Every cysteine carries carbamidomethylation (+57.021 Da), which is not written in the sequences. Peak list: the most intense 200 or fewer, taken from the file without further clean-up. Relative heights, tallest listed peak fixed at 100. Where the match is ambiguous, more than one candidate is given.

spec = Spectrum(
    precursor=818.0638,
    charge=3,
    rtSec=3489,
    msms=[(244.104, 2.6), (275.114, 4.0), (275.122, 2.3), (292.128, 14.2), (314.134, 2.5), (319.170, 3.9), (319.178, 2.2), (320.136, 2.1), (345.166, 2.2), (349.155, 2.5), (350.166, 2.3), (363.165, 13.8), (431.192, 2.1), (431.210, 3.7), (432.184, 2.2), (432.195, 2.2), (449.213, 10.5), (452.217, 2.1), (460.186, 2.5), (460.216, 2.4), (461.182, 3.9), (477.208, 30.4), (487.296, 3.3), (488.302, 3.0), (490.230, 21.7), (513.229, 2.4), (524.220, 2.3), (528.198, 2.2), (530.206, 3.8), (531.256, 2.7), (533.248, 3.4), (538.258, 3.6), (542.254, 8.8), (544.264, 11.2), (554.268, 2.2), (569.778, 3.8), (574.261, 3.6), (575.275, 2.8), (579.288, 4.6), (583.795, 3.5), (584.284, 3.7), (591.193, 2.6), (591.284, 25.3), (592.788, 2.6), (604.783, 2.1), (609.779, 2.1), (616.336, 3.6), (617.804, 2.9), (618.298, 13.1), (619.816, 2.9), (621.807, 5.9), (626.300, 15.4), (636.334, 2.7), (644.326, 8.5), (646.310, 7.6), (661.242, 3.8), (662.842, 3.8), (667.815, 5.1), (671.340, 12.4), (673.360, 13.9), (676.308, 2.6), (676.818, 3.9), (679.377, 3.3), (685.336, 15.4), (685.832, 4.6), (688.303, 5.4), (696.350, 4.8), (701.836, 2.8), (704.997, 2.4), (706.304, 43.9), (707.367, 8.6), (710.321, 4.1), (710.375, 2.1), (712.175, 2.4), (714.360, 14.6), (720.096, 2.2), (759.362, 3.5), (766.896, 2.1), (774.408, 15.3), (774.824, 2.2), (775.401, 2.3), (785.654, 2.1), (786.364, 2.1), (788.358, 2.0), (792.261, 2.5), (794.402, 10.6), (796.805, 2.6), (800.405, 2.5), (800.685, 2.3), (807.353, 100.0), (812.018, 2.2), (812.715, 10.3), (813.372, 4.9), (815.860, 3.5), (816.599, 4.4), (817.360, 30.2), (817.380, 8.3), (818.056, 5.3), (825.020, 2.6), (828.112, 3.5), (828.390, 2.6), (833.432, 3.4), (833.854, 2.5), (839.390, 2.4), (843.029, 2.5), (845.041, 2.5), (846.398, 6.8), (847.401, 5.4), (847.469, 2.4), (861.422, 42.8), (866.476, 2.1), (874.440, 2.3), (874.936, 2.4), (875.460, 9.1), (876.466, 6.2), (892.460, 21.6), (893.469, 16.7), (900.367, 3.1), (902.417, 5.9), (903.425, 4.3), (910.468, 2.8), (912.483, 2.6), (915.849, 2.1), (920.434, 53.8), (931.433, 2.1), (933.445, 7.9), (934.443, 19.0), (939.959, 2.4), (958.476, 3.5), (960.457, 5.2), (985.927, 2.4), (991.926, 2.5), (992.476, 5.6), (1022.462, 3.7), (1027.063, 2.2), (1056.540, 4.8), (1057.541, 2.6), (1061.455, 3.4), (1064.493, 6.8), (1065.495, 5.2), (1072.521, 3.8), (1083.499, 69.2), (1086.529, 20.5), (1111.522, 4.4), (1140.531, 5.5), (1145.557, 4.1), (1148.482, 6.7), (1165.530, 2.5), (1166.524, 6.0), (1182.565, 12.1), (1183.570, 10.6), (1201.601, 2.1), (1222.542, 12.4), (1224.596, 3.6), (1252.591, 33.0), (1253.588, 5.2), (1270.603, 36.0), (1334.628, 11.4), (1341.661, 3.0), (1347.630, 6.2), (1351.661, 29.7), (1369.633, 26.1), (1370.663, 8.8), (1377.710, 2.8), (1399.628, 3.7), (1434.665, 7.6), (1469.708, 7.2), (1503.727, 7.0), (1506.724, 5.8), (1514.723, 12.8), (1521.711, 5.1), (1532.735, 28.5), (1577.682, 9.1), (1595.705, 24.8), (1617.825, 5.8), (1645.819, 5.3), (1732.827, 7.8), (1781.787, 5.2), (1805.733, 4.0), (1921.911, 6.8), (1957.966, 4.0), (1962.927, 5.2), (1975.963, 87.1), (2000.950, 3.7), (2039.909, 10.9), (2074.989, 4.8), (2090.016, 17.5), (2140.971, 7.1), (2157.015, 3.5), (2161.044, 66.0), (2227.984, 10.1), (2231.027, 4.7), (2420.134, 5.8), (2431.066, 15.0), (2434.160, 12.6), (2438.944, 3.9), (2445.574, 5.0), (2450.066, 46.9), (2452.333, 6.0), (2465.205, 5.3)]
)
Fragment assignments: 292.13 is b2 | 314.13 is internal-PTD | 363.17 is b3 | 431.21 is internal-LTDT | 449.21 is a4 | 460.19 is b4-NH3 | 477.21 is b4 | 490.23 is y4 | 533.25 is y9-H2O(2+) | 542.25 is y9(2+) | 574.26 is b5 | 591.28 is y5 | 626.30 is y11-H2O(2+) | 636.33 is internal-PPKPTD | 685.34 is b13(2+) | 685.83 is b13(2+) iso1 | 706.30 is y6 | 807.35 is y7 | 818.06 is precursor(3+) | 920.43 is y8 | 939.96 is y17(2+) | 1072.52 is y20-NH3(2+) | 1083.50 is y9 | 1182.57 is y10 | 1183.57 is y10 iso1 | 1252.59 is b12-H2O | 1253.59 is b12-H2O iso1 | 1270.60 is b12 | 1351.66 is b13-H2O | 1514.72 is b14-H2O | 1532.74 is b14 | 1617.83 is a15 | 1645.82 is b15 | 1957.97 is y18-H2O | 1962.93 is b18 | 1975.96 is y18 | 2090.02 is y19 | 2157.02 is b20-H2O | 2161.04 is y20
Interpretation: YQANPPKPTDASVYLTDTPDMK, probability 0.90
PTMs: none
Calculated mass: 2451.1628 Da
Precursor mass error: +2.8 ppm

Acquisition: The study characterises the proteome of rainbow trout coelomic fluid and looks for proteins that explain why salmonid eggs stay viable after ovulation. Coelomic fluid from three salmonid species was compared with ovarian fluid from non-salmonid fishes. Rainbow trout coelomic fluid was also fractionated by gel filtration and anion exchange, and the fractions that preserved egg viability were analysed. Proteins were cut into peptides with trypsin. Data were collected on timsTOF Pro.